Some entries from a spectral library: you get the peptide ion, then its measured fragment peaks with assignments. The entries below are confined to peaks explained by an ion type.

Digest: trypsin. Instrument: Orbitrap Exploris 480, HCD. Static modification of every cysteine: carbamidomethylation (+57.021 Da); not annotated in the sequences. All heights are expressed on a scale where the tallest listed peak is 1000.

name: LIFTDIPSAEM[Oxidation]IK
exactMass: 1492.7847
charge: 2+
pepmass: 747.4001
Mz: [120.08, 129.10, 147.11, 199.18, 227.18, 260.20, 364.15, 590.32, 727.40, 738.88, 791.40, 904.48, 1019.51, 1120.55, 1267.62]
height: [426, 424, 255, 641, 471, 215, 302, 141, 327, 144, 1000, 154, 164, 199, 241]
annotation: ["Imm-F", "y1-H2O", "y1", "a2", "b2", "y2", "int FTD", "b5", "y7-CH4SO", "p-NH3++", "y7", "y8", "y9", "y10", "y11"]
Assignment confidence: 95%